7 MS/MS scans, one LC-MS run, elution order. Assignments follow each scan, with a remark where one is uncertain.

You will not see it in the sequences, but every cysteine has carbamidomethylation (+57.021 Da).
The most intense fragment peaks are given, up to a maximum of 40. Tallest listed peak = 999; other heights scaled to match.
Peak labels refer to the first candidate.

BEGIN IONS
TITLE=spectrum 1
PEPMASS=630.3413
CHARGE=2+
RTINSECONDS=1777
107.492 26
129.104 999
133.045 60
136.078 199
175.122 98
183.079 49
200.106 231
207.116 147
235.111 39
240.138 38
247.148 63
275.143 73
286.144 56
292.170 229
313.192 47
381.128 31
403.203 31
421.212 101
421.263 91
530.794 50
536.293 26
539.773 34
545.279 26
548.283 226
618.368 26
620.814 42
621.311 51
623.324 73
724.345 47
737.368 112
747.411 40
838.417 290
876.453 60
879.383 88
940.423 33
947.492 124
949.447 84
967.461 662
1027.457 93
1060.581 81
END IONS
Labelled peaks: 618.368 (y5+) | 747.411 (y6+ +E) | 876.453 (y7+ +E) | 947.492 (y8+ +A) | 1060.581 (y9+ +I) | 530.794 (y9++) | 200.106 (b2+ +AQ) | 313.192 (b3+ +I) | 129.104 (y1-H2O+) | 183.079 (b2-NH3+) | 548.283 (b10-H2O++)
ID: AQIAEESDRLK [0.99]
Further peaks fit a co-eluting peptide: YKETNSDFVR (2+), giving 175.122 (y1+) | 292.170 (b2+) | 421.212 (b3+) | 421.263 (y3+) | 536.293 (y4+) | 623.324 (y5+) | 737.368 (y6+) | 838.417 (y7+) | 967.461 (y8+)

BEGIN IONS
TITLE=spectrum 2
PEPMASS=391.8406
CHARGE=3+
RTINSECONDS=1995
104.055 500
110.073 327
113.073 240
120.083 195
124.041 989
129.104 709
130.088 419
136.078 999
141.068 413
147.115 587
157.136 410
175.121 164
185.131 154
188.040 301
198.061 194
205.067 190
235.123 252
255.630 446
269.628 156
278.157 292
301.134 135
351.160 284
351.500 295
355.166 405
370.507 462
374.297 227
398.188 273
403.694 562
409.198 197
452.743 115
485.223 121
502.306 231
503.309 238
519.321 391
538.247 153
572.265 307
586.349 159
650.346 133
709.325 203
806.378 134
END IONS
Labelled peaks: 147.115 (y1+ +K) | 278.157 (y2+ +M) | 409.198 (y3+ +M) | 572.265 (y4+ +Y) | 709.325 (y5+ +H) | 355.166 (y5++) | 806.378 (y6+ +P) | 403.694 (y6++) | 485.223 (y7++ +Y) | 205.067 (b2+ +GM(+15.99)) | 129.104 (y1-H2O+) | 130.088 (y1-NH3+) | 141.068 (b2-CH4SO+) | 538.247 (b5-CH4SO+) | 370.507 (p-CH4SO+++) | 235.123 (internal-PH) | 301.134 (internal-HY) | 398.188 (internal-YPH) | 104.055 (immonium M) | 110.073 (immonium H) | 136.078 (immonium Y)
ID: GM(+15.99)YPHYMMK [0.99]

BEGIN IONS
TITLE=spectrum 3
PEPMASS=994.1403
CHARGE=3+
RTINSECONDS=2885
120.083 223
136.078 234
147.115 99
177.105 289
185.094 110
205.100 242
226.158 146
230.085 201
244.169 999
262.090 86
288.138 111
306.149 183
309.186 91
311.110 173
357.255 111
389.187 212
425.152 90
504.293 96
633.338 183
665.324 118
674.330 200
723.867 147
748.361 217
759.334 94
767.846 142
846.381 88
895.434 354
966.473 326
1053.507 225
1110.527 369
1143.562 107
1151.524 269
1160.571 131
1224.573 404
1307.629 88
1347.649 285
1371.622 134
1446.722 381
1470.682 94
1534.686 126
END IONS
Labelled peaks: 147.115 (y1+ +K) | 244.169 (y2+ +P) | 357.255 (y3+ +I) | 504.293 (y4+ +M(+15.99)) | 633.338 (y5+ +E) | 748.361 (y6+ +D) | 895.434 (y7+ +F) | 966.473 (y8+ +A) | 1053.507 (y9+ +S) | 1110.527 (y10+ +G) | 1224.573 (y11+ +N) | 1371.622 (y12+ +M(+15.99)) | 1534.686 (y13+ +Y) | 767.846 (y13++) | 205.100 (b2+ +GF) | 306.149 (b3+ +T) | 1151.524 (b11+) | 1347.649 (b13+ +PV) | 674.330 (b13++) | 1446.722 (b14+ +V) | 723.867 (b14++) | 226.158 (y2-H2O+) | 1160.571 (y11-CH4SO+) | 1470.682 (y13-CH4SO+) | 759.334 (y13-NH3++) | 288.138 (b3-H2O+) | 389.187 (b4-H2O+) | 665.324 (b13-H2O++) | 177.105 (a2+) | 262.090 (internal-M(+15.99)N) | 311.110 (internal-YM(+15.99)) | 425.152 (internal-YM(+15.99)N) | 120.083 (immonium F) | 136.078 (immonium Y)
ID: GFTTGQAYSHTPVVYM(+15.99)NGSAFDEM(+15.99)IPK [0.99]

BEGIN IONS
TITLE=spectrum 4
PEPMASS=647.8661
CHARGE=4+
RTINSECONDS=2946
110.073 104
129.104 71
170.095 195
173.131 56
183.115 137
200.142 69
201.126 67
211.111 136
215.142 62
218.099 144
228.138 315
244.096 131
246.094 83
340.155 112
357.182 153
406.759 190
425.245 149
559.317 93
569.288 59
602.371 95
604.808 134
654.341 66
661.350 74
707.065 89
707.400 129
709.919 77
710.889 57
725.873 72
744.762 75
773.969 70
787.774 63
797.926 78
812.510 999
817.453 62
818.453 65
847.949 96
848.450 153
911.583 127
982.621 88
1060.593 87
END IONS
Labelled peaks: 602.371 (y5+) | 812.510 (y7+ +PL) | 406.759 (y7++) | 911.583 (y8+ +V) | 982.621 (y9+ +A) | 709.919 (y13++) | 773.969 (y14++ +K) | 707.065 (y19+++) | 744.762 (y20+++ +L) | 787.774 (y21+++ +E) | 228.138 (b2+ +LN) | 357.182 (b3+ +E) | 211.111 (b2-NH3+) | 340.155 (b3-NH3+) | 200.142 (a2+) | 215.142 (internal-LT) | 244.096 (internal-NE) | 110.073 (immonium H) | 707.400 (y19+++ 13C)
ID: LNELDTENIKPTTHAVPLTNVLR [0.90]

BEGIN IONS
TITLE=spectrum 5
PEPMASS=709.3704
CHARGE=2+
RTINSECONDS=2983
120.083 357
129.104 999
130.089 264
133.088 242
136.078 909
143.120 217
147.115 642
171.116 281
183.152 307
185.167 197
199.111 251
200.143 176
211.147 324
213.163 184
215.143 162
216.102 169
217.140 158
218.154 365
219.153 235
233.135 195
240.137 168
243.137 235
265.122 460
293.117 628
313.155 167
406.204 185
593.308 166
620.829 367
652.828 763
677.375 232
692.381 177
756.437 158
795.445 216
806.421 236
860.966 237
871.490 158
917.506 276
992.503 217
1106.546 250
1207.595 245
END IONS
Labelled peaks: 147.115 (y1+ +K) | 218.154 (y2+ +A) | 593.308 (y5+ +DM(+15.99)L) | 692.381 (y6+ +V) | 806.421 (y7+ +N) | 992.503 (y8+ +W) | 1106.546 (y9+ +N) | 1207.595 (y10+ +T) | 652.828 (y11++ +P) | 211.147 (b2+ +IP) | 129.104 (y1-H2O+) | 130.089 (y1-NH3+) | 200.143 (y2-H2O+) | 620.829 (y11-CH4SO++) | 183.152 (a2+) | 677.375 (p-CH4SO++) | 313.155 (internal-PTN)
ID: IPTNWNVDM(+15.99)LAK [0.99]

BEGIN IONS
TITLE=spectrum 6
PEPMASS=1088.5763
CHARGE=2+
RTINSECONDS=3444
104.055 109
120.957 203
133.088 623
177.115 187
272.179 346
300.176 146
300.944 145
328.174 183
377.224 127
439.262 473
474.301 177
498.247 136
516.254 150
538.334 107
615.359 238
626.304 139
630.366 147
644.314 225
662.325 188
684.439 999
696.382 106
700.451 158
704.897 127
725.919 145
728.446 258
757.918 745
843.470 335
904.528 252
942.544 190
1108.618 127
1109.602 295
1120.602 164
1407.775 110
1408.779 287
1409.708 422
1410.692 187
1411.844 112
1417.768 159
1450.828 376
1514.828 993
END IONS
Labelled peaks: 630.366 (y7+) | 1120.602 (y11+) | 1417.768 (y14+ +PTV) | 1514.828 (y15+ +P) | 757.918 (y15++) | 662.325 (b6+) | 1450.828 (y15-CH4SO+) | 725.919 (y15-CH4SO++) | 328.174 (b3-H2O+) | 516.254 (b5-H2O+) | 644.314 (b6-H2O+) | 104.055 (immonium M)
ID: LTMSTQPPTVLM(+15.99)MVGLQGAGK [0.30]; else LTMSTQPPTVLMM(+15.99)VGLQGAGK [0.25]; else something else [0.45]

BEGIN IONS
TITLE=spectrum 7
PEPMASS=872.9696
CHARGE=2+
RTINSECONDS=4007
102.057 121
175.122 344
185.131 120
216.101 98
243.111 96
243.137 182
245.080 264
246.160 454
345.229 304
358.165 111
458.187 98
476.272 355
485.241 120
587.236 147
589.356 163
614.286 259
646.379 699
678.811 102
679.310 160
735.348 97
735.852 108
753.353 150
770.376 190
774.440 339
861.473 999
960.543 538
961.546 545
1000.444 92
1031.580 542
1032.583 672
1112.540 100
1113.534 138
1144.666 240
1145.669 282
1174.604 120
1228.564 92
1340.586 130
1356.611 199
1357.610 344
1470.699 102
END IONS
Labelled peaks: 175.122 (y1+ +R) | 1174.604 (y10+)
ID: WTGLIVEVLLNGDCR [0.55]; else EGIGDIGGLGTEGKNTVK [0.05]; else something else [0.40]

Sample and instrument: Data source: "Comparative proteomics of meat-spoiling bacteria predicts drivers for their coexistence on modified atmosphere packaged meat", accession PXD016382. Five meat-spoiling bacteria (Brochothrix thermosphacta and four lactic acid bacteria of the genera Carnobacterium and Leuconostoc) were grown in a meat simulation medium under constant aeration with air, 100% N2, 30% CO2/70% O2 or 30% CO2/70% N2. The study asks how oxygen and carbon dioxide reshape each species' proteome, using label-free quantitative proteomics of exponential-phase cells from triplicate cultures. Sample details: material: bacterial cells; medium: meat simulation medium; time: exponential growth phase. Digestion of the proteins employed trypsin. Spectra were acquired by HCD fragmentation; the instrument was Q Exactive HF-X.